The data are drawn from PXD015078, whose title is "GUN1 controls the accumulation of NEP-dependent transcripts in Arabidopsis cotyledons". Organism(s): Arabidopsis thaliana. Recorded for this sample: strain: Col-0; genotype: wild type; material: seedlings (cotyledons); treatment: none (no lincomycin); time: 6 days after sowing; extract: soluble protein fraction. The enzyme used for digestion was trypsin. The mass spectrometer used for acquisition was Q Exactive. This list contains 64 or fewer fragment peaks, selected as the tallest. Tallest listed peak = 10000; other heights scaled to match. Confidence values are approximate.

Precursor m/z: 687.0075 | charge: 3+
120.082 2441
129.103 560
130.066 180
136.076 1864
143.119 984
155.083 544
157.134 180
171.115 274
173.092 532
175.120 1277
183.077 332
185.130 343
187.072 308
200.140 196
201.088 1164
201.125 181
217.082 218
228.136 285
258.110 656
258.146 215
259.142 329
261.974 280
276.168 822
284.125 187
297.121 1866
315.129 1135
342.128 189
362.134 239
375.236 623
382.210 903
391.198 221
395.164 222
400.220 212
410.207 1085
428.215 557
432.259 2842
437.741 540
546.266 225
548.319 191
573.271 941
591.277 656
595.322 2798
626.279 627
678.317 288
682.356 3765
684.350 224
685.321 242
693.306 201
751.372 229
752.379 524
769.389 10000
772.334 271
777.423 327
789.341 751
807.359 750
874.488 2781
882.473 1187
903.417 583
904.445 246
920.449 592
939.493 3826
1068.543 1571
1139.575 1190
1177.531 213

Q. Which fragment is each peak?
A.
175.120	y(1)
276.168	y(2)
375.236	y(3)
432.259	y(4)
595.322	y(5)
682.356	y(6)
769.389	y(7)
882.473	y(8)
939.493	y(9)
1068.543	y(10)
1139.575	y(11)
201.088	b(2)
315.129	b(3)
428.215	b(4)
591.277	b(5)
678.317	b(6)
807.359	b(7)
920.449	b(8)
259.142	y(2)-NH3
751.372	y(7)-H2O
183.077	b(2)-H2O
297.121	b(3)-H2O
410.207	b(4)-H2O
573.271	b(5)-H2O
789.341	b(7)-H2O
903.417	b(8)-NH3
173.092	a(2)
400.220	a(4)
143.119	internal-GI-CO
157.134	internal-IA-CO
171.115	internal-GI
185.130	internal-IA
187.072	internal-EG
200.140	internal-NL-CO
201.125	internal-IS
217.082	internal-SE
228.136	internal-NL
258.110	internal-AEG
258.146	internal-GIS
391.198	internal-NLY
136.076	Imm-Y

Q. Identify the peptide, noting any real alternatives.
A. EANLYSEIAEGISSYGVTR (99%)

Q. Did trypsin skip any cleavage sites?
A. It has none.

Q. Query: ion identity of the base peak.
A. Peak m/z 769.389 -> y(7): the last 7 residues (SSYGVTR), charge 1+.